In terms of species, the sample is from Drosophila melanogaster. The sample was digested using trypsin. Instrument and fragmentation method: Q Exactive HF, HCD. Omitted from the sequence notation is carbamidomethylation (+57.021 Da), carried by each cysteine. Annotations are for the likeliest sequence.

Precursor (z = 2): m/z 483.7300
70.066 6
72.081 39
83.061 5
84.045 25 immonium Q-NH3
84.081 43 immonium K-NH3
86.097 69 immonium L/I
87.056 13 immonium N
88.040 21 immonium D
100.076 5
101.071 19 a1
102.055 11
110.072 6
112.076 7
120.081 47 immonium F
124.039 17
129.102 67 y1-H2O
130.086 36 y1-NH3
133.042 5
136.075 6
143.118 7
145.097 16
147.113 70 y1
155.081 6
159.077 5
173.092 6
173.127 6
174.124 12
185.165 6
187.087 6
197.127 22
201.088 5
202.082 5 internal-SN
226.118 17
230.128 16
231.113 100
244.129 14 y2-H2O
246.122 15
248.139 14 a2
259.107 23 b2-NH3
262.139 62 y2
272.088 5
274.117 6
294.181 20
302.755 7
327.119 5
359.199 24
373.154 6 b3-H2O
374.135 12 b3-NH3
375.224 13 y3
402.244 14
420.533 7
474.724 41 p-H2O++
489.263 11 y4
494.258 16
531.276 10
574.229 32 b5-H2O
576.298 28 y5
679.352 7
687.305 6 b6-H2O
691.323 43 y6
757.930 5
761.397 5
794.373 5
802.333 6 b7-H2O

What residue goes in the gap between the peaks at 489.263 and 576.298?
With a residue mass of 87.032, serine (S) matches the gap of 87.035.

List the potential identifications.
QFDSNIDK
Confidence: firm, 99%
Runners-up: n/a

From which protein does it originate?
Serpin, putative (Spn43Ab, Q9U5W8), residues 131 to 138.